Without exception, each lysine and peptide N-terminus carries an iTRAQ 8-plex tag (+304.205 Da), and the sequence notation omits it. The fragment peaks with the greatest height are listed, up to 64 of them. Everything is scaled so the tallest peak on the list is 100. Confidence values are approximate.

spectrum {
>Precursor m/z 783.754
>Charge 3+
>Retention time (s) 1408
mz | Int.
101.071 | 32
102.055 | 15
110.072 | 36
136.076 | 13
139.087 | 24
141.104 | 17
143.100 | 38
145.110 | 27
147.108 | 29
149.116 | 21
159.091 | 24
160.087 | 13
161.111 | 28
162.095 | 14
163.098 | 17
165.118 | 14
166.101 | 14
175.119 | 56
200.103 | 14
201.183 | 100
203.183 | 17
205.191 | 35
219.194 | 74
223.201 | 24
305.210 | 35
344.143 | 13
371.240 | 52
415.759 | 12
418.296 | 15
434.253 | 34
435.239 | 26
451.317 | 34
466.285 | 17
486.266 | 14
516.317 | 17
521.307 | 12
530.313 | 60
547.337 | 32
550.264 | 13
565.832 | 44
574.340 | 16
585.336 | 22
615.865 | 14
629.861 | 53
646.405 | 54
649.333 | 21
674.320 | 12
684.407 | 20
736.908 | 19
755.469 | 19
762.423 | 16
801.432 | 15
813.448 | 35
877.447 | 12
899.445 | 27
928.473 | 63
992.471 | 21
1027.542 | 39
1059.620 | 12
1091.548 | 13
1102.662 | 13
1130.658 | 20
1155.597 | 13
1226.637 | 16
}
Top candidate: RLQQTQAQVDEVVDIM(+15.99)R
Confidence: very high
Competing matches: -
Modifications: oxidation on M16
Calculated mass: 2348.2425 Da
Matched intensity: 49%
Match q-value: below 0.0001
Observed mass: 2348.240 Da
Order not fixed by the main ion series: R1-Q4, I15-M16
Fragment assignments: 928.473 -> y8-CH4SO, 530.313 -> b6²⁺, 175.119 -> y1, 629.861 -> b8²⁺, 371.240 -> y3-CH4SO, 565.832 -> b7²⁺, 1027.542 -> y9-CH4SO, 813.448 -> y7-CH4SO, 305.210 -> whole tag, 101.071 -> imm. Q, 435.239 -> y3, 585.336 -> y5-CH4SO, 992.471 -> y8, 649.333 -> y5, 684.407 -> y6-CH4SO, 1130.658 -> b7, 736.908 -> b10²⁺, 466.285 -> b5²⁺, 1226.637 -> y11-CH4SO, 762.423 -> p-CH4SO³⁺, 801.432 -> b11²⁺, 102.055 -> imm. E, 486.266 -> y4-CH4SO, 1102.662 -> a7, 1155.597 -> y10-CH4SO, 1091.548 -> y9, 550.264 -> y4, 344.143 -> internal VDE, 415.759 -> b4²⁺, 877.447 -> y7, 1059.620 -> b6, 521.307 -> b6-H2O²⁺

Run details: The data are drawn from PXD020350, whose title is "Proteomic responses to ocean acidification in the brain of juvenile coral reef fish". Sample species: Acanthochromis polyacanthus. Conditions of this sample: material: whole brain; time: juvenile, 5 weeks old; extract: protein, tryptic peptides, SCX fractionated; mixed channels: control and elevated CO2 (short-term, long-term, inter-generational) for sensitive and tolerant parental phenotypes. Peptides were generated by digestion with trypsin. Analysis was carried out on Q Exactive HF.